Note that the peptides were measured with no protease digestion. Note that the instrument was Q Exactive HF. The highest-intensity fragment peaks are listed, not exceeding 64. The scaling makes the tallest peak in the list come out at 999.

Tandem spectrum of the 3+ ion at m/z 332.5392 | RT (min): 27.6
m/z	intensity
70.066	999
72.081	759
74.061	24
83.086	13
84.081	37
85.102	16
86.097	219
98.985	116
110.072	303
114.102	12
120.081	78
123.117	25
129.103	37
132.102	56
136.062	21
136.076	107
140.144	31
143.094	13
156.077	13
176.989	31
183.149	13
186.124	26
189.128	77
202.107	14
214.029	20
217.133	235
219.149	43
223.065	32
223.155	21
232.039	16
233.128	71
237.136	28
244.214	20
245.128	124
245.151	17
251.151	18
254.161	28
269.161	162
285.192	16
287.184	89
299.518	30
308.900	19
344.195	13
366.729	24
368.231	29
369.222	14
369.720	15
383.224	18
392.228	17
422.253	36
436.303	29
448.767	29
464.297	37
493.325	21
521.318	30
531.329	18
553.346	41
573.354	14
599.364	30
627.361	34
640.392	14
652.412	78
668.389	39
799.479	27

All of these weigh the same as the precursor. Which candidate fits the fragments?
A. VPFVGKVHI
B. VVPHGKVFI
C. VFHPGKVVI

Pick A, VPFVGKVHI. b and y ions matched in the spectrum: 8 for A, 3 for B and 3 for C.

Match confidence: 99%
Matched peaks: P immonium = 70.07; V immonium = 72.08; K-NH3 immonium = 84.08; L/I immonium = 86.10; H immonium = 110.07; F immonium = 120.08; y1 = 132.10; int GK = 186.12; int PF-CO = 217.13; int VH = 237.14; int PF = 245.13; y2-H2O = 251.15; y2 = 269.16; int VGK = 285.19; y8+++ = 299.52; b3 = 344.20; y3 = 368.23; int GKVH = 422.25; y8++ = 448.77; y5 = 553.35; y6 = 652.41; y7 = 799.48